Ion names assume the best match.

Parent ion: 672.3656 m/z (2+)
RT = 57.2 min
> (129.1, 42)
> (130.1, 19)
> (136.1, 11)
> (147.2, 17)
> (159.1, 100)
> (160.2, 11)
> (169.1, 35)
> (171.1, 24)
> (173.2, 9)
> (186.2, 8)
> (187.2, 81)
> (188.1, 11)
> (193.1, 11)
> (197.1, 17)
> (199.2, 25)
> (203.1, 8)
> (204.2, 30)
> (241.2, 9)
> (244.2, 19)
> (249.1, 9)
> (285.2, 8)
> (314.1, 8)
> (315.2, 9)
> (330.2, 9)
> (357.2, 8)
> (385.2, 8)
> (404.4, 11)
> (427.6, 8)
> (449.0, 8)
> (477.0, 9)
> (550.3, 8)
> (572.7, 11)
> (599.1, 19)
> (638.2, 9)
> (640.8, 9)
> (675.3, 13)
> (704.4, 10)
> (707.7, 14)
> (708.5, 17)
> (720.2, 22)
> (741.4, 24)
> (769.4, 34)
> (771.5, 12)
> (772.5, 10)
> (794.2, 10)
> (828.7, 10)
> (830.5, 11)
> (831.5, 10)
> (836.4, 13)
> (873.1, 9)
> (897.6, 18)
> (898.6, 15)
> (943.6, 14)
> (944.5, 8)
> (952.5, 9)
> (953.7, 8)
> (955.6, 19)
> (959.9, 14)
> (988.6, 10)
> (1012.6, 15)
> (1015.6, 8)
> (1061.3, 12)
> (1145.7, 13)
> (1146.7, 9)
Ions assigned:
ion	m/z
y1-H2O	129.1
y1	147.2
b2	199.2
y2	244.2
b3	330.2
y3	357.2
y7	830.5
y8	943.6
y8 isotope	944.5
y10	1145.7
y10 isotope	1146.7
Candidate peptides:
- VVMALENETLPK 90%
Formula: C59H102N14O19S
Calculated mass: 1342.7166 Da
Precursor mass error: +0.0 ppm
Explained intensity: 17%
Bond coverage: 7 of 11
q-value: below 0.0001
From protein: Polyketide synthase (pks, Q3L885)
Position in protein: 372-383
Taxon: Mycolicibacterium smegmatis
Measured neutral mass: 1342.717 Da
Order not shown by the fragments: E6-T9

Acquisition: The analysed material came from Mycolicibacterium smegmatis. Experimental condition: material: whole cells; medium: Middlebrook 7H9; time: mid-exponential phase (OD600 0.8); genotype: wild type. Digestion enzyme: trypsin. The mass spectrometer used for acquisition was Orbitrap Fusion. Fragment tolerance: 0.5 m/z.